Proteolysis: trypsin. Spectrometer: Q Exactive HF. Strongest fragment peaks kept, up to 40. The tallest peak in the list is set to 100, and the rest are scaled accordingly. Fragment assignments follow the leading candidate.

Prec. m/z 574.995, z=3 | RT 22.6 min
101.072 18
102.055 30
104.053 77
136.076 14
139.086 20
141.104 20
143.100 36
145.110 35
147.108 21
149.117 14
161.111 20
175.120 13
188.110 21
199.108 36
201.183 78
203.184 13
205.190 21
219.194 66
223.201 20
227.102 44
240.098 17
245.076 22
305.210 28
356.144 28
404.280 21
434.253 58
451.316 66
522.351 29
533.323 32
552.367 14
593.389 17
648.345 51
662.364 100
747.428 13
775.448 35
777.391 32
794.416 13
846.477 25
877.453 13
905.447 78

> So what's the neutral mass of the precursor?
First m/z − 1.00728, then × 3: 1721.963 Da.

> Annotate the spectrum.
y1 451.316, y2 522.351, y3 593.389, b1 434.253, b3 662.364, b4 775.448, internal PEE 356.144, immonium E 102.055, whole tag 305.210

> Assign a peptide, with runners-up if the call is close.
[iTRAQ8plex]-ELDIPEEAAK[iTRAQ8plex]
Chance of being right: 99%
Close rivals: nothing close

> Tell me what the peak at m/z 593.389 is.
Assignment for m/z 593.389: y3, i.e. the last 3 residues (AAK), charge 1+.

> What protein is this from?
peptidyl-tRNA hydrolase (A0A3Q1GUZ7), residues 26 to 35.

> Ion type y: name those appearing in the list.
y1, y2 and y3.

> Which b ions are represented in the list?
b1, b3 and b4.